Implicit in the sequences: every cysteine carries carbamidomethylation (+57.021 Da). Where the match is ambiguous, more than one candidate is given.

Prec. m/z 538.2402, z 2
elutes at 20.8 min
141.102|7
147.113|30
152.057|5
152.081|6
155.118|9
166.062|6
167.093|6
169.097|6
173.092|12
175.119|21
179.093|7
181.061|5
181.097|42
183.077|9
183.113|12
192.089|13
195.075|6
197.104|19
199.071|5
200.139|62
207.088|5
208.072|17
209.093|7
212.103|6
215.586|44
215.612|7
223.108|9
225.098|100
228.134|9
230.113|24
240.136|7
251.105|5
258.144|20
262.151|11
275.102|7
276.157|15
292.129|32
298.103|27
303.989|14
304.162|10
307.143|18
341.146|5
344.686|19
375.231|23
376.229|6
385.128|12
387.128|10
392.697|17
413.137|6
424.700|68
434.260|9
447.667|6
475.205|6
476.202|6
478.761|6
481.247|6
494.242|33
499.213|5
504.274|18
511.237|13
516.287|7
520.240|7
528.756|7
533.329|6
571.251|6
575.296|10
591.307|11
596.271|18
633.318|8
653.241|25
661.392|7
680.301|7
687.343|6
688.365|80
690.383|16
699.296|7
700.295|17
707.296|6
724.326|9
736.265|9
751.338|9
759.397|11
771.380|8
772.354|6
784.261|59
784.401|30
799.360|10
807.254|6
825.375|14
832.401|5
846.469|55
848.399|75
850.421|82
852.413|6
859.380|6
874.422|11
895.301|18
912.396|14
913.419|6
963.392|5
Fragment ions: 175.12: y1, 596.27: y4, 825.38: y6, 912.40: y7, 304.16: y2, 724.33: y5, 223.11: a2, 707.30: y5-NH3, 251.11: b2
Rank 1: YSTQYEER, probability 90%
Modifications: none; Calculated mass: 1074.4618 Da; Precursor mass error: +3.8 ppm; Share of listed intensity explained: 6%; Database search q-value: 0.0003; Precursor neutral mass: 1074.466 Da; Order taken from the database: Y5-E6

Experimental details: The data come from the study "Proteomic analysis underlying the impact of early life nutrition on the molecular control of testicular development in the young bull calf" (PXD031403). Source organism: Bos taurus. Experimental condition: material: testes parenchyma. Proteolysis was carried out with trypsin. Mass spectrometer: Q Exactive. Fragmentation method: HCD.